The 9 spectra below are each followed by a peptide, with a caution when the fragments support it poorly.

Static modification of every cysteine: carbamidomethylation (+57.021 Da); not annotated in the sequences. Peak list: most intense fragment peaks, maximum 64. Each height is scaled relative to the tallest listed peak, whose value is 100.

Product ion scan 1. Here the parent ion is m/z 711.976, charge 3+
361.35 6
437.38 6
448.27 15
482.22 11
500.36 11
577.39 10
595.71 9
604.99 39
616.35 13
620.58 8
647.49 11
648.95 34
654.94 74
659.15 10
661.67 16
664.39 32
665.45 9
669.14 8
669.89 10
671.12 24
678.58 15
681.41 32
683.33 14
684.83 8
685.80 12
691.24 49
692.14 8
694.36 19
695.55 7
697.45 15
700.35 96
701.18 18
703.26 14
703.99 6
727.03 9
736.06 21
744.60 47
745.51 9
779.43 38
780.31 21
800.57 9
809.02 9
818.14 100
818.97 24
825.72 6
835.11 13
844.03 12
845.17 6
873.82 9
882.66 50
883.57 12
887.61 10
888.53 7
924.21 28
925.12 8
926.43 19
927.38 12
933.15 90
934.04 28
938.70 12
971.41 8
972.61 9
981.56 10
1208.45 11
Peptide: no confident match
Observed mass: 2132.906 Da

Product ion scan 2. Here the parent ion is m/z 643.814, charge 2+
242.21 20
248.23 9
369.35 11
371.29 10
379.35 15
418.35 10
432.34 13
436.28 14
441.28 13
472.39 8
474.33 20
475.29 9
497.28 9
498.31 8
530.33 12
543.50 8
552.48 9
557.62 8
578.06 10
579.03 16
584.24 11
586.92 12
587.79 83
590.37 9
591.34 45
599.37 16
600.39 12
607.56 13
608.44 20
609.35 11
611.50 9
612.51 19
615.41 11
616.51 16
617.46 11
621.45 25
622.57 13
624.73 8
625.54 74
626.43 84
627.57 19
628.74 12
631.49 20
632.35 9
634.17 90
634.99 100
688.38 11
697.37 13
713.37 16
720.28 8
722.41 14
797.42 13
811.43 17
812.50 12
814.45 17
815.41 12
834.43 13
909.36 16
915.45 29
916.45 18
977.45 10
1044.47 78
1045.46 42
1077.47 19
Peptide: none found
Observed mass: 1285.613 Da

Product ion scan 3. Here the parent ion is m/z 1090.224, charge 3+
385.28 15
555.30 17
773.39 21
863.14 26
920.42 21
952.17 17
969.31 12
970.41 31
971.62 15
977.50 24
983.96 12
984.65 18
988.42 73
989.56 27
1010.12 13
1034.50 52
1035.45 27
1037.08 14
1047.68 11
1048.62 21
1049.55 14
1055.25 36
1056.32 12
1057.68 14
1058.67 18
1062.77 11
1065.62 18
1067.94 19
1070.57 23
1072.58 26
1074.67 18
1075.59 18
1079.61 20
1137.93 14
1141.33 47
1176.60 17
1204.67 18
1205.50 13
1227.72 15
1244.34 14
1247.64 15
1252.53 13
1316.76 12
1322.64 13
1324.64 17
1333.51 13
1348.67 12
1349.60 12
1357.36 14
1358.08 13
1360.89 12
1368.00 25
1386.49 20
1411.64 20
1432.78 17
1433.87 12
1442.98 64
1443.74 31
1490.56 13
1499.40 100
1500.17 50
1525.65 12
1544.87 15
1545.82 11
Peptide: no peptide assigned
Observed mass: 3267.650 Da

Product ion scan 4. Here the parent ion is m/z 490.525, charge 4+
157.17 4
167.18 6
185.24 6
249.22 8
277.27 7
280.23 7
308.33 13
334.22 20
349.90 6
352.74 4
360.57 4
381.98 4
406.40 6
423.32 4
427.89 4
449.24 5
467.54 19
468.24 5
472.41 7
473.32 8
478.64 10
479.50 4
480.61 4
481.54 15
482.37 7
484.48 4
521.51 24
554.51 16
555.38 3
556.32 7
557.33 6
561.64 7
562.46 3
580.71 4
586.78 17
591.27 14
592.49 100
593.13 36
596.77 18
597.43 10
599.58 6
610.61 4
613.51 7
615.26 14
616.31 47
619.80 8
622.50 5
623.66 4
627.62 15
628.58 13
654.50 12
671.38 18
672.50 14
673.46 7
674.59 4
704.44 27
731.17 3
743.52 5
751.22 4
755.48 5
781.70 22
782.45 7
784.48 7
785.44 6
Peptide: no reliable match
Observed mass: 1958.071 Da

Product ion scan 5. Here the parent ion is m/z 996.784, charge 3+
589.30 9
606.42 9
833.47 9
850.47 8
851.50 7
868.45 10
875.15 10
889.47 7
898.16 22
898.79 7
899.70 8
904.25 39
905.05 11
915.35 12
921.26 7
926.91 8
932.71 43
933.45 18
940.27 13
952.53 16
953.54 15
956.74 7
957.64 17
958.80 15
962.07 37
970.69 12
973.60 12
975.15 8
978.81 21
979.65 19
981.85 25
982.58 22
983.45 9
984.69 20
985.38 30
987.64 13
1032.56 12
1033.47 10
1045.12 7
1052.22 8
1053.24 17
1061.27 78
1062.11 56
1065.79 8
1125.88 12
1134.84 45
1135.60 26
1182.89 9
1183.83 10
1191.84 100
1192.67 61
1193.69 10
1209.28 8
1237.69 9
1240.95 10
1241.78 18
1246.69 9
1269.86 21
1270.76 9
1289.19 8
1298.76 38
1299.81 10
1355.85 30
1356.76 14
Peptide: no peptide assigned
Observed mass: 2987.330 Da

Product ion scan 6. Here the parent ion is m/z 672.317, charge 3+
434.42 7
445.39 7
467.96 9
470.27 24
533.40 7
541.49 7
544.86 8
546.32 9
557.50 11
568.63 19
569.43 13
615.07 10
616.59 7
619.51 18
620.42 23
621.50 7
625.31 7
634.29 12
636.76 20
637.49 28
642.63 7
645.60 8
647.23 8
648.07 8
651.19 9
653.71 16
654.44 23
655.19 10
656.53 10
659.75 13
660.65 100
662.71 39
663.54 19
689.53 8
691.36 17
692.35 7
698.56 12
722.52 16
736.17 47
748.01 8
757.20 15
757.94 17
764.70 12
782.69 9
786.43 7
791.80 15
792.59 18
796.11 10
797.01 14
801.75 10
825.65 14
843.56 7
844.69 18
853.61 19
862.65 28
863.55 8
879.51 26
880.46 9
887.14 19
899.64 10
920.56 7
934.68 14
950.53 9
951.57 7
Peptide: YKPAFDPDMASTAWTWK - confident
Cleavages seen: 8 of 16 | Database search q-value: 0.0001 | Observed mass: 2013.929 Da | Order not fixed by the main ion series: Y1-D6, P7-D8, T15-K17
Peak labels:
* 434.42 = y3
* 467.96 = b8++
* 533.40 = b9++
* 541.49 = y9++
* 620.42 = y4
* 621.50 = y4 isotope
* 662.71 = b12++
* 691.36 = y5
* 692.35 = y5 isotope
* 698.56 = b13++
* 722.52 = b6
* 791.80 = b14++
* 792.59 = y6
* 879.51 = y7
* 880.46 = y7 isotope
* 934.68 = b8
* 950.53 = y8
* 951.57 = y8 isotope

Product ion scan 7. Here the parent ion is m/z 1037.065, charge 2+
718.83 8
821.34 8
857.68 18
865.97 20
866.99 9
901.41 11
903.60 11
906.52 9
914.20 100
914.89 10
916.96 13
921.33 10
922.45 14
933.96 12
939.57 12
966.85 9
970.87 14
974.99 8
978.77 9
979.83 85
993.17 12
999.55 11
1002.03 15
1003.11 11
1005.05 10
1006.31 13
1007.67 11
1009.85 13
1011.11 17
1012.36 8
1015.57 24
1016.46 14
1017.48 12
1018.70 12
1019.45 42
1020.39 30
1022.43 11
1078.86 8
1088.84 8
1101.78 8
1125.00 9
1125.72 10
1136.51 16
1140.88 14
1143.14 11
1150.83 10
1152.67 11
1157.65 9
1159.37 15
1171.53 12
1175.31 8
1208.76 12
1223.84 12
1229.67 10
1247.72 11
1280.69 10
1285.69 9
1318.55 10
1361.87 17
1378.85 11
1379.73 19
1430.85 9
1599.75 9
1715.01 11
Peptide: LLSLSEPIADLLLGYDLMP - possible
Observed mass: 2072.115 Da
Peak labels:
* 906.52 = b9-H2O
* 921.33 = y8
* 1152.67 = b11
* 1247.72 = b12-H2O
* 1378.85 = b13
* 1430.85 = y13

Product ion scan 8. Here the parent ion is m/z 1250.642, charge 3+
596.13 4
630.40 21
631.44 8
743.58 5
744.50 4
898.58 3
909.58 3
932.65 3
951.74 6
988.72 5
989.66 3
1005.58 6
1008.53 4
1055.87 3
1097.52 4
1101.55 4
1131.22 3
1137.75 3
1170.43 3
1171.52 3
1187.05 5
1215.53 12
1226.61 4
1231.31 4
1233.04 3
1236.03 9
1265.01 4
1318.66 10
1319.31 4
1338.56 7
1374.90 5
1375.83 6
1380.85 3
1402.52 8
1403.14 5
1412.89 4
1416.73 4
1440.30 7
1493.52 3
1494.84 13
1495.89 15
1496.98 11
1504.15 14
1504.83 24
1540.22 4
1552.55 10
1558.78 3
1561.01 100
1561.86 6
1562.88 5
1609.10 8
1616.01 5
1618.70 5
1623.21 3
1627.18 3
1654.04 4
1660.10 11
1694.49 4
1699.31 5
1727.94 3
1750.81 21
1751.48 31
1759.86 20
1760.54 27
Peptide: unassigned
Observed mass: 3748.904 Da

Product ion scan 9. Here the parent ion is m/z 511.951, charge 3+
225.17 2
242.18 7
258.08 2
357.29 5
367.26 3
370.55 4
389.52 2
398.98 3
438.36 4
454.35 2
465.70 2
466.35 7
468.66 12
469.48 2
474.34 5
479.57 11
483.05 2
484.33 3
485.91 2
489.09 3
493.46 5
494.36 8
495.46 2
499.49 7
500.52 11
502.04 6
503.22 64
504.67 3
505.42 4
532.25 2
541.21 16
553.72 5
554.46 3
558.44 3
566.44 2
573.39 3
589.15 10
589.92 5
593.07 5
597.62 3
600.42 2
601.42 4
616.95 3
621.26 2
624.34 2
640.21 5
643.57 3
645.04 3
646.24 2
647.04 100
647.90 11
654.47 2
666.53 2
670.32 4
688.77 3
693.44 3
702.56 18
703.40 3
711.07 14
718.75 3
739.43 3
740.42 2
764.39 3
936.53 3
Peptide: LQDAGLPVLQHQSK - probable
Cleavages seen: 5 of 13 | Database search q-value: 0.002 | Observed mass: 1532.831 Da | Order not fixed by the main ion series: A4-L6, P7-Q10, H11-K14
Peak labels:
* 242.18 = b2
* 357.29 = b3
* 468.66 = y8++ or y13-H2O+++
* 499.49 = y4
* 589.15 = y11++
* 647.04 = y12++
* 711.07 = y13++
* 936.53 = y8

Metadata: Material from Magallana gigas was analysed. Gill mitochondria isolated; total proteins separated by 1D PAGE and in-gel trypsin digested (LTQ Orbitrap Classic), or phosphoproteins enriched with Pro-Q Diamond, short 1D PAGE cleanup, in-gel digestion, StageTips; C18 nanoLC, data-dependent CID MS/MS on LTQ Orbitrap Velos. Recorded for this sample: material: gill mitochondria; extract: phosphoprotein-enriched mitochondrial proteins. Enzymatic digestion was performed using trypsin. Fragment m/z values are accurate only to about 0.5.